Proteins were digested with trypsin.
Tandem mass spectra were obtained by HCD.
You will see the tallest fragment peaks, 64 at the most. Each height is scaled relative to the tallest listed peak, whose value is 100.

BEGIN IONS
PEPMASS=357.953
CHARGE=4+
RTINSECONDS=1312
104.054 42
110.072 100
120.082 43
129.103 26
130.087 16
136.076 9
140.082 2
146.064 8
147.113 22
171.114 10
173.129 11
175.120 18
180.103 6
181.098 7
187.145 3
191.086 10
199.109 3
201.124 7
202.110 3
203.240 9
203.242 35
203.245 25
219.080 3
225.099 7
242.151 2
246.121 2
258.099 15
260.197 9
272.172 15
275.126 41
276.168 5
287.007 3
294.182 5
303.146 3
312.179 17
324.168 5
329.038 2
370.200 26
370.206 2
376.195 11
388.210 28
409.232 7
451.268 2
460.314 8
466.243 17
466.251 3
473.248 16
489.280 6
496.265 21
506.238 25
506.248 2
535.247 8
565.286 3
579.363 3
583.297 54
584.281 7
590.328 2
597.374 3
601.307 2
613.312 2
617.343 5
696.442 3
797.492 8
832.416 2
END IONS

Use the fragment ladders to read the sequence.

The 4+ precursor at m/z 357.953 corresponds to a neutral mass of 1427.783 Da.

y ions: C-terminus first, starting mass water plus a proton (19.018):
y1 147.113: +128.095 = K
y2 260.197: +113.084 = L/I
y4 460.314: +200.117 = a gap that fits L/I + S, or T + V (order open)
y5 597.374: +137.060 = H
y6 696.442: +99.068 = V
y7 797.492: +101.050 = T
MH+ minus the last y ion: 631.30 = a gap of unknown composition

b-ion series, N-terminus onward, starting at 1.007 (a proton):
b2 275.126: +274.119 = a mass that would fit H + H
b3 388.210: +113.084 = L/I
b4 535.247: +147.037 = M(+15.99)
b? 832.416: +297.169 = a gap of unknown composition

Between the cleavages of b 535.247 and y 797.492, by the precursor mass: 97.06 = P

These steps get as far as [274.119 Da]LM(+15.99)PTVH[200.117 Da]LK, leaving the gaps open. Leu and Ile weigh the same, so both are written L.

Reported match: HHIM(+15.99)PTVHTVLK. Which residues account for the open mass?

HH accounts for the 274.119 gap (calc. 274.118).
TV accounts for the 200.117 gap (calc. 200.116).
Its calculated mass is 1427.771 Da, and the precursor gives 1427.783.

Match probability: 99%
Fragment matches: 104.054 immonium M; 110.072 immonium H; 129.103 y1-H2O; 130.087 y1-NH3; 147.113 y1; 260.197 y2; 275.126 b2; 370.200 b3-H2O; 388.210 b3; 451.268 int(HTVL); 460.314 y4; 535.247 b4; 579.363 y5-H2O; 597.374 y5; 696.442 y6; 797.492 y7; 832.416 b7